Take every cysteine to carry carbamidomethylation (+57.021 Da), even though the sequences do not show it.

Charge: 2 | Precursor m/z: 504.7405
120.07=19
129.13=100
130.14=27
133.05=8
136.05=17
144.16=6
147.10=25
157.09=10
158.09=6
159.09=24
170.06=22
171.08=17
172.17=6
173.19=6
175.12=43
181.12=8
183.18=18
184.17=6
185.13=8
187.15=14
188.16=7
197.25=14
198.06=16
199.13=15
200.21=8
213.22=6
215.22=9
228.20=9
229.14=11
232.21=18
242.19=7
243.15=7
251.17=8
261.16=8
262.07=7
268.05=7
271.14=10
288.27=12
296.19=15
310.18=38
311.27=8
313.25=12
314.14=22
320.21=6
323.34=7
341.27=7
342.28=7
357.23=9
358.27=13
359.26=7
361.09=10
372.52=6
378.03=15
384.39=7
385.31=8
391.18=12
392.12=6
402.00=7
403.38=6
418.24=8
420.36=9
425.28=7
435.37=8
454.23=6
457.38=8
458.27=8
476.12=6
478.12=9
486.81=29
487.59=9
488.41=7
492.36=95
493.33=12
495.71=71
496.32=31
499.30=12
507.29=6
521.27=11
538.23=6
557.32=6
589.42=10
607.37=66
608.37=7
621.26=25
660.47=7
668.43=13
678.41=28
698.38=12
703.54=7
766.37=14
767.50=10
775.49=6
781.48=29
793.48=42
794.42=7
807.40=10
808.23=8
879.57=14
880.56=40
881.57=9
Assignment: QSDADGFIR
Confidence: confident
Chemical formula: C42H65N13O16
Source protein: Argininosuccinate synthase (argG, P57158)
Residues: 380-388
Measured neutral mass: 1007.466 Da
Order taken from the database: none
Fragment ions: F immonium at 120.07; y(1) at 175.12; b(2)-H2O at 198.06; y(2) at 288.27; b(3)-H2O at 313.25; b(3)-NH3 at 314.14; y(3) at 435.37; y(4) at 492.36; y(4) 13C at 493.33; precursor-H2O++ at 495.71; b(5)-H2O at 499.30; b(6)-NH3 at 557.32; y(5) at 607.37; y(5) 13C at 608.37; y(6)-H2O at 660.47; y(6) at 678.41; y(7)-H2O at 775.49; y(7) at 793.48; y(7) 13C at 794.42; y(8) at 880.56; y(8) 13C at 881.57

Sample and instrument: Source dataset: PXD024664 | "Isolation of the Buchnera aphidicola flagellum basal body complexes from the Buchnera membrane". Source species: Buchnera aphidicola str. APS (Acyrthosiphon pisum). Sample conditions: strain: APS (symbiont of Acyrthosiphon pisum); material: Buchnera cells isolated from pea aphids; host: Acyrthosiphon pisum line LSR1, 4th instar. The digesting enzyme was trypsin. Instrument: Orbitrap Fusion. Low-resolution MS/MS; allow 0.5 m/z on fragment masses.